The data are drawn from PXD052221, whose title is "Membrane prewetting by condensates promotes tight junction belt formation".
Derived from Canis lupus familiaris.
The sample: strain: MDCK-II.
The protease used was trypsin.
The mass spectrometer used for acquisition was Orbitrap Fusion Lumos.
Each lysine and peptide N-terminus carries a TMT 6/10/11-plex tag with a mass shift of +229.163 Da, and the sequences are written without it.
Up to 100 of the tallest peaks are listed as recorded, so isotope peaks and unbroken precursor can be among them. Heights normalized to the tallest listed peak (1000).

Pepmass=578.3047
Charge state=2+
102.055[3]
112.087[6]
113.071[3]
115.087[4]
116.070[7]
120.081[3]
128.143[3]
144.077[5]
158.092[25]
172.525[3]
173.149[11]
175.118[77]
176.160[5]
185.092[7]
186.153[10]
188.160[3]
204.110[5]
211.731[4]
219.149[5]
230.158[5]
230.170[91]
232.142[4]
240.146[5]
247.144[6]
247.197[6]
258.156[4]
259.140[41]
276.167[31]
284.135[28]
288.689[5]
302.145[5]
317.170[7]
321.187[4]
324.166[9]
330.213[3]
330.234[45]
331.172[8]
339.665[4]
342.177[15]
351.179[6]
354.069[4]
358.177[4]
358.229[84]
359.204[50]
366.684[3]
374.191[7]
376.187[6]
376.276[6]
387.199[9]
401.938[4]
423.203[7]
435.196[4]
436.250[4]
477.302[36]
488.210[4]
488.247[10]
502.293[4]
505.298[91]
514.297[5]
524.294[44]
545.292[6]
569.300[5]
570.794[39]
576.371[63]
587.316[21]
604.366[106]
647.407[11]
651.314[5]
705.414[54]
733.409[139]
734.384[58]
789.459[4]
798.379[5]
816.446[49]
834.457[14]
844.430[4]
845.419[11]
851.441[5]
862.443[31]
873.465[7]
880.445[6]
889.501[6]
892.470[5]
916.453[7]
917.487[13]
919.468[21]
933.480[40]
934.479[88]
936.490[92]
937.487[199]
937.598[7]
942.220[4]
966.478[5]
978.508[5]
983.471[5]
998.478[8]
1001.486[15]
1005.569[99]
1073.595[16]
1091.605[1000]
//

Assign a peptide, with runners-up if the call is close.
QFVEM[+15.9949]TR
Certainty: secure

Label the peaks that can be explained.
y1 at 175.118, y2 at 276.167, y3 at 423.203, y5 at 651.314, y6 at 798.379, b1 at 358.229, b2 at 505.298, b3 at 604.366, b4 at 733.409, b5 at 880.445, y1-NH3 at 158.092, y2-H2O at 258.156, y2-NH3 at 259.140, y3-CH4SO at 359.204, y4-CH4SO at 488.247, y5-CH4SO at 587.316, y6-CH4SO at 734.384, b5-CH4SO at 816.446, b6-CH4SO at 917.487, a1 at 330.234, a2 at 477.302, a3 at 576.371, a4 at 705.414, precursor-H2O^2+ at 569.300, internal FVE-H2O at 358.177, internal FVE at 376.187, immonium E at 102.055, immonium R-NH3 at 112.087, immonium F at 120.081, whole tag at 230.170, reporter ion at 128.143

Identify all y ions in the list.
y1, y2, y3, y5 and y6.

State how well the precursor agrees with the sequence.
That is an error of -0.7 ppm, since the calculated m/z is 578.3051.

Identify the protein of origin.
Coatomer subunit delta (ARCN1, A0A8C0MEI1), residues 23 to 29.